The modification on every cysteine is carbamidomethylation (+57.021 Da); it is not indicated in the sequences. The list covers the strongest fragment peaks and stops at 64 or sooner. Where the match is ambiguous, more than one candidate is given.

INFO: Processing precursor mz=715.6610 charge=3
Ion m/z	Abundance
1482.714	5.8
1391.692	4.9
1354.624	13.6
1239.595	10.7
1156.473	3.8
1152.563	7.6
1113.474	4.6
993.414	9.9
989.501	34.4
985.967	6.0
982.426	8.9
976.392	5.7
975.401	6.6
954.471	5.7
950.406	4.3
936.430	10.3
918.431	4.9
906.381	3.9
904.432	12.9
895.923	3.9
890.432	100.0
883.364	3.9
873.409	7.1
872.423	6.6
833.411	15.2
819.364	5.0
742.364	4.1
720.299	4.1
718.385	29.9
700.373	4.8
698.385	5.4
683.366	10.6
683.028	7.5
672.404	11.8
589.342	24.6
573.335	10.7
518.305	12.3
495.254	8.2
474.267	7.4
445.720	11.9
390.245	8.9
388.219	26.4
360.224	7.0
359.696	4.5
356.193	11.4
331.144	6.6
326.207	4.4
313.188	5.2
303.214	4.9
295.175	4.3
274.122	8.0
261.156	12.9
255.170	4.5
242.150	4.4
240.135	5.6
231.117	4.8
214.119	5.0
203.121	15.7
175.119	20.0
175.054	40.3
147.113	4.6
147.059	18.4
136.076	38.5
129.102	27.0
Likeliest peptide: (carb)-MVGM(ox)GQKDSYVGDEAQSKR
Est. probability: 0.99
Also possible: none
Mods: carbamylation on the N-terminus and oxidation on M4 | Molecular formula: C86H141N27O33S2 | Share of listed intensity explained: 67%
What each peak is: 136.076 Y immonium, 147.059 a1, 175.054 b1, 175.119 y1, 274.122 b2, 295.175 y5^2+, 303.214 y2, 331.144 b3, 359.696 y6^2+, 390.245 y3, 445.720 y8^2+, 495.254 y9^2+, 518.305 y4, 589.342 y5, 700.373 y6-H2O, 718.385 y6, 833.411 y7, 872.423 y8-H2O, 873.409 y8-NH3, 890.432 y8, 904.432 y17-CH4SO^2+, 906.381 b8, 936.430 y17^2+, 975.401 b9-H2O, 976.392 b9-NH3, 985.967 y18^2+, 989.501 y9, 993.414 b9, 1152.563 y10, 1156.473 b10, 1239.595 y11, 1354.624 y12, 1482.714 y13

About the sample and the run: The sample was taken from Homo sapiens. Recorded for this sample: clinical group: histologically normal; time: adult; material: natural killer cells; extract: basic reversed-phase peptide fractionation; method: basic reversed-phase fractionation, LTQ Orbitrap Elite; fraction: 22. Acquired with HCD fragmentation.